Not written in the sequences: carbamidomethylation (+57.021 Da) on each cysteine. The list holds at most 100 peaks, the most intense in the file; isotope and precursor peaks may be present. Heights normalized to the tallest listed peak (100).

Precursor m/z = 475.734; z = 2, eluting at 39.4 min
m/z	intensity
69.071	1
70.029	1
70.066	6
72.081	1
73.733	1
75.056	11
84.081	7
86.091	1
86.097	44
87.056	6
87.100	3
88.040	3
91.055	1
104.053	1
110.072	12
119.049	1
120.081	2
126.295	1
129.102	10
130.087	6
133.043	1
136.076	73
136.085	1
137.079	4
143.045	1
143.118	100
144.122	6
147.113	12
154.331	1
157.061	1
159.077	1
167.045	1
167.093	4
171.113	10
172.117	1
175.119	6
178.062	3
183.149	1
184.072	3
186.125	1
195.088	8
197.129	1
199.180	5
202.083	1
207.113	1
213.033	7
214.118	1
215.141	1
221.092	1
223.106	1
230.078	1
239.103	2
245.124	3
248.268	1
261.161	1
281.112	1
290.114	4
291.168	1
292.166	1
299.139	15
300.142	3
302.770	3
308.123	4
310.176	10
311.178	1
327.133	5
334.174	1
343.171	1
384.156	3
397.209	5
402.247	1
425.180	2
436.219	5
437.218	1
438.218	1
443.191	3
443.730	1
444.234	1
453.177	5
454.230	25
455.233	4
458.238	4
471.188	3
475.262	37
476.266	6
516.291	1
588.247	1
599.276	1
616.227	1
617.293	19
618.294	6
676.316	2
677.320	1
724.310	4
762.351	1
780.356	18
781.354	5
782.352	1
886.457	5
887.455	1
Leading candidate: GIYYGSYK
How sure: 0.99
Explained intensity: 69%
Cleavages seen: 6 of 7
Measured neutral mass: 949.453 Da
Fragment matches: 84.08 imm(K-NH3), 86.10 imm(L/I), 87.10 imm(L/I) 13C, 129.10 y1-H2O+, 130.09 y1-NH3+, 136.08 imm(Y), 137.08 imm(Y) 13C, 143.12 a2+, 144.12 a2+ 13C, 147.11 y1+, 171.11 b2+, 172.12 b2+ 13C, 221.09 internal-YG, 290.11 internal-YGS-H2O, 292.17 y2-H2O+, 299.14 internal-YY-CO, 300.14 internal-YY-CO 13C, 308.12 internal-YGS, 310.18 y2+, 311.18 y2+ 13C, 327.13 internal-YY, 334.17 b3+, 384.16 internal-YYG, 397.21 y3+, 436.22 y4-H2O+, 438.22 y7-H2O++, 454.23 y4+, 455.23 y4+ 13C, 471.19 internal-YYGS, 599.28 y5-H2O+, 617.29 y5+, 618.29 y5+ 13C, 762.35 y6-H2O+, 780.36 y6+, 781.35 y6+ 13C, 782.35 y6+ 13C2

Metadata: Species: Drosophila melanogaster. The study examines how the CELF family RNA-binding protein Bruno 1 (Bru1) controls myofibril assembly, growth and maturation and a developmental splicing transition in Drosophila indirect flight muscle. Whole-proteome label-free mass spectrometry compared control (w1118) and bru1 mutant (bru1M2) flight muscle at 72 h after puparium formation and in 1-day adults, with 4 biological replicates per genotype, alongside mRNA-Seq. Sample conditions: material: flight muscle. Protease: trypsin. Data were collected with HCD fragmentation on Q Exactive HF.